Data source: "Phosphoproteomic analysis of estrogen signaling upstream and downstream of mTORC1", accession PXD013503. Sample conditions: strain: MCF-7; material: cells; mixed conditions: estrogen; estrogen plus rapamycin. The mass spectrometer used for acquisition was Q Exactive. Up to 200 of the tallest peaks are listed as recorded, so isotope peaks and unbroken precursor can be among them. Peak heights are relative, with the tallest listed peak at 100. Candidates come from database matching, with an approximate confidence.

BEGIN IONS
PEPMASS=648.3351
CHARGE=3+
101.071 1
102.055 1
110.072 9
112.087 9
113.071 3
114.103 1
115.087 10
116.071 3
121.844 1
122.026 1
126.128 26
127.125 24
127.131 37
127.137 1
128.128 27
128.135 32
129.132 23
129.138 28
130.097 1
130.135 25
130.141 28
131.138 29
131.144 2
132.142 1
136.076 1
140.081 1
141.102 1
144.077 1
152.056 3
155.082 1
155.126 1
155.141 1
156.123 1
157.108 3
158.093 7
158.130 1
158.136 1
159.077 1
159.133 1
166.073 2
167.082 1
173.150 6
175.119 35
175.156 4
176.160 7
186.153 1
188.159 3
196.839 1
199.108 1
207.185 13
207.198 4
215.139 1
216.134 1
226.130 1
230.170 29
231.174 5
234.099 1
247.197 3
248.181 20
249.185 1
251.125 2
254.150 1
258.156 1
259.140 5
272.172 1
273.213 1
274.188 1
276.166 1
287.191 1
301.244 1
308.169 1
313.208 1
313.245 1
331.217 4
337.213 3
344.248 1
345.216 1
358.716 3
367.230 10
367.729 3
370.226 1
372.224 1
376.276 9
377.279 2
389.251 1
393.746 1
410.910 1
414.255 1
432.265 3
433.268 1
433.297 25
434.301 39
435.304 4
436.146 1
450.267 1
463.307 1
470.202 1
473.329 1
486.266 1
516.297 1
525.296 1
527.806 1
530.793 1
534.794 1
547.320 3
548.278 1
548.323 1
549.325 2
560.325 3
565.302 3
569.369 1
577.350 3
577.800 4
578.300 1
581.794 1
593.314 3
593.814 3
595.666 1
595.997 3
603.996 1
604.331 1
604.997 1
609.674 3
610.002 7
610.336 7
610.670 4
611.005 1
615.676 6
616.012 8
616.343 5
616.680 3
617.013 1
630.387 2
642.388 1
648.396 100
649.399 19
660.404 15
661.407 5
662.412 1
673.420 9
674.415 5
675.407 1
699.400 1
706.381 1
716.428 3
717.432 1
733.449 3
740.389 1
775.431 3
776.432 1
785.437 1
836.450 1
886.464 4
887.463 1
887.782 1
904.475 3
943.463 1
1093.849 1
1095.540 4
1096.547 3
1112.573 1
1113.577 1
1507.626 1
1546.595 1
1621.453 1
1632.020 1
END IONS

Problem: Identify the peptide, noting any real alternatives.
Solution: [TMT6plex]-TTQRS[Phospho]REDLSALTR (near certain)

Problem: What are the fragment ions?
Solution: 127.131 is reporter ion, 175.119 is y1, 128.135 is reporter ion, 230.170 is tag ion, 131.138 is reporter ion, 130.141 is reporter ion, 129.138 is reporter ion, 128.128 is reporter ion, 126.128 is reporter ion, 130.135 is reporter ion, 127.125 is reporter ion, 129.132 is reporter ion, 660.404 is y6, 112.087 is Imm-R-NH3, 616.012 is precursor-H3PO4+++ isotope, 158.093 is y1-NH3, 615.676 is precursor-H3PO4+++, 661.407 is y6 isotope, 616.343 is precursor-H3PO4+++ 2nd isotope, 231.174 is tag ion isotope, 259.140 is y2-NH3, 886.464 is y8-H2O, 331.217 is b1, 904.475 is y8, 565.302 is y10-H3PO4++, 547.320 is y5, 157.108 is y1-H2O, 560.325 is b3, 358.716 is b4++, 593.314 is b8-H3PO4++, 775.431 is y7, 593.814 is b8-H3PO4++ isotope, 432.265 is b2, 716.428 is b4, 616.680 is precursor-H3PO4+++ 3rd isotope, 131.144 is reporter ion, 530.793 is y9++, 548.323 is y5 isotope, 776.432 is y7 isotope, 127.137 is reporter ion, 433.268 is b2 isotope, 699.400 is b4-NH3, 276.166 is y2, 887.463 is y8-H2O isotope, 102.055 is Imm-E, 642.388 is y6-H2O, 662.412 is y6 2nd isotope, 389.251 is y3, 372.224 is y3-NH3, 101.071 is Imm-Q, 132.142 is reporter ion isotope, 717.432 is b4 isotope, 414.255 is b2-H2O, 258.156 is y2-H2O

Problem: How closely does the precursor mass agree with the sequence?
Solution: Referenced to the computed m/z of 648.3351, the error is -0.1 ppm.